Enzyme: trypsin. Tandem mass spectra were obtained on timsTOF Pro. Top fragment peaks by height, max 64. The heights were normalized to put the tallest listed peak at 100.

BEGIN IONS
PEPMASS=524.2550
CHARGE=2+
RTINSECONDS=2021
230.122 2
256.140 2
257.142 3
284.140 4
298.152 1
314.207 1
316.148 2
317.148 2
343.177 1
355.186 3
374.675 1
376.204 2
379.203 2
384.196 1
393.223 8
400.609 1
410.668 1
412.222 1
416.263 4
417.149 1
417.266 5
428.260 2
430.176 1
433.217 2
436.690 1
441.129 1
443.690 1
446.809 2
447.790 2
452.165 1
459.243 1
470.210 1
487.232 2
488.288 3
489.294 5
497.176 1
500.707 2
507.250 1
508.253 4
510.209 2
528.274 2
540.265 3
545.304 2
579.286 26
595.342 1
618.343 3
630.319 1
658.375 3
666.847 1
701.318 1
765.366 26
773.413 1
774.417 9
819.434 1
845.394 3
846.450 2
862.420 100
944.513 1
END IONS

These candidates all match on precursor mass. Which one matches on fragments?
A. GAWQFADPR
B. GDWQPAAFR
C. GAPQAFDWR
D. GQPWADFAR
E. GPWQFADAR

Candidate D. How many b and y ions does each candidate match? 0 for A, 1 for B, 0 for C, 5 for D and 1 for E.

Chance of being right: 0.99
Matched peaks: [(284.140, "internal-PW"), (374.675, "y6-NH3^2+"), (393.223, "y3"), (487.232, "y8-NH3^2+"), (508.253, "y4"), (579.286, "y5"), (765.366, "y6"), (845.394, "y7-NH3"), (862.420, "y7")]